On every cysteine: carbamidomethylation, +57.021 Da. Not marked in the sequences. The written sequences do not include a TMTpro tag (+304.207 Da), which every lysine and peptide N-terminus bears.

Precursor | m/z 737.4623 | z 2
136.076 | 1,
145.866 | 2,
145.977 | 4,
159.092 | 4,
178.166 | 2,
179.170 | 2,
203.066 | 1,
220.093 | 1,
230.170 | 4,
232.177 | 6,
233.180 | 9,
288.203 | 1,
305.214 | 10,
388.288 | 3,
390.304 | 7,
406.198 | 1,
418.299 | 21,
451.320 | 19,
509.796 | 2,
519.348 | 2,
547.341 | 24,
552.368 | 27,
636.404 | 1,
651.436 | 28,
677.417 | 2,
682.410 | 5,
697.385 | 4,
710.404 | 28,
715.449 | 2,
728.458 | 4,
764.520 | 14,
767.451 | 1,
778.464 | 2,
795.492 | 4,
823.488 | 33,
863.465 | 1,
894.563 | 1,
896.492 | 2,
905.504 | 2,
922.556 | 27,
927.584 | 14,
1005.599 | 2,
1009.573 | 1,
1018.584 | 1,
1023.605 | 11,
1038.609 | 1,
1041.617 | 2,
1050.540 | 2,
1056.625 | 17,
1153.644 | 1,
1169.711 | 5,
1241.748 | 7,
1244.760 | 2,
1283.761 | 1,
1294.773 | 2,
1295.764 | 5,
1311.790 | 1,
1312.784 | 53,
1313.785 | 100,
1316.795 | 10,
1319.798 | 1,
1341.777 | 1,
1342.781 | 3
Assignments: 451.32 = y1 +K, 552.37 = y2 +T, 651.44 = y3 +V, 764.52 = y4 +I, 927.58 = y5 +Y, 1056.63 = y6 +E, 418.30 = b1 +L, 547.34 = b2 +E, 710.40 = b3 +Y, 823.49 = b4 +I, 922.56 = b5 +V, 1023.61 = b6 +T, 1038.61 = y6-H2O, 1005.60 = b6-H2O, 390.30 = a1, 519.35 = a2, 682.41 = a3, 795.49 = a4, 894.56 = a5, 728.46 = precursor-H2O^2+, 406.20 = int(EYI), 136.08 = imm Y, 305.21 = cleaved tag
Best match: LEYIVTK
Reliability: 99%
Mods: only the fixed ones
Molecular formula: C57[13C]14H118N10[15N]4O18
Monoisotopic mass: 1472.9100 Da
Precursor error: +0.1 ppm
Matched intensity: 54%
Protein: Ryanodine receptor 3 (Ryr3, A2AGL3)
Position in protein: 2612-2618
Order not shown by the fragments: none

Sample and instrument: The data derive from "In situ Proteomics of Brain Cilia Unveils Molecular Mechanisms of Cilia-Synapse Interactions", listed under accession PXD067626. The sample was prepared from Mus musculus. Sample conditions: extract: streptavidin-enriched biotinylated proteins; fraction: fraction 8. The protease used was trypsin. Fragmentation mode: HCD.